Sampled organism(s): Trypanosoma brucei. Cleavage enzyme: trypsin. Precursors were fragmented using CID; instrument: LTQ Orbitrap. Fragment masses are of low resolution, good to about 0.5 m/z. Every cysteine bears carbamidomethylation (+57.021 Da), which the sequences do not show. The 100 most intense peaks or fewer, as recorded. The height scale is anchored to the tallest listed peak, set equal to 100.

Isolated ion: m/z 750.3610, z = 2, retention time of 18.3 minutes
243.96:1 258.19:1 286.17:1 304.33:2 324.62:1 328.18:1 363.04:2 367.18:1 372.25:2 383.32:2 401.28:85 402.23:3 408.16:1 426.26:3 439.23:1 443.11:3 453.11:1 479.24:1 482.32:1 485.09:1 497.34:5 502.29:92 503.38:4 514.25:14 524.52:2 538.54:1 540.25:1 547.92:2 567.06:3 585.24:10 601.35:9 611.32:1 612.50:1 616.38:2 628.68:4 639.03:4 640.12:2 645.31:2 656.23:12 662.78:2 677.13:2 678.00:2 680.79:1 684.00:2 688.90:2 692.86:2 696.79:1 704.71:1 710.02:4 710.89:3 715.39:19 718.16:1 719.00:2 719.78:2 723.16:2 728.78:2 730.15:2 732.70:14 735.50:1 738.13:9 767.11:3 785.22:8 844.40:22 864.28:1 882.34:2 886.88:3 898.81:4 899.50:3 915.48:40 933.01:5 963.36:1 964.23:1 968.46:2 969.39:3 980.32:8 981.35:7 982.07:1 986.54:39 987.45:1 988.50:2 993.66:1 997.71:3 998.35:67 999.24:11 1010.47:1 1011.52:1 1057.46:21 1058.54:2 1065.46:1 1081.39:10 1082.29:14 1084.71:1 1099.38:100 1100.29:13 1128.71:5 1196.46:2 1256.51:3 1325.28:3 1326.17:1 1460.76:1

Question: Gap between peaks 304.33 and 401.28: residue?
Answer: gap=96.95; residue=proline (P); residue mass=97.05

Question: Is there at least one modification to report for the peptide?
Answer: The answer is no.

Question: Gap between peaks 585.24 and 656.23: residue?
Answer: Spacing 70.99 -> alanine (A), residue mass 71.04.

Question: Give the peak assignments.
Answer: 304.33 -> y2, 401.28 -> y3, 502.29 -> y4, 601.35 -> y5, 715.39 -> y6, 844.40 -> y7, 915.48 -> y8, 986.54 -> y9, 1057.46 -> y10, 1128.71 -> y11, 1256.51 -> y12, 692.86 -> y13^2+, 443.11 -> b4, 514.25 -> b5, 585.24 -> b6, 656.23 -> b7, 785.22 -> b8, 899.50 -> b9, 998.35 -> b10, 1099.38 -> b11, 969.39 -> y9-NH3, 426.26 -> b4-NH3, 497.34 -> b5-NH3, 882.34 -> b9-NH3, 1081.39 -> b11-H2O, 402.23 -> y3 M+1, 503.38 -> y4 M+1, 987.45 -> y9 M+1, 999.24 -> b10 M+1, 1058.54 -> y10 M+1, 1100.29 -> b11 M+1

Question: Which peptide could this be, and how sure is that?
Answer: DQQAAAAENVTPER
Conf.: 99%

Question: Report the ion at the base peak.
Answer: The m/z 1099.38 peak is b11, meaning the first 11 residues (DQQAAAAENVT), charge 1+.

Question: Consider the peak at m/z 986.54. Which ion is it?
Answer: The m/z 986.54 peak is y9, meaning the last 9 residues (AAENVTPER), charge 1+.

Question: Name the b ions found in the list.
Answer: b4, b5, b6, b7, b8, b9, b10 and b11.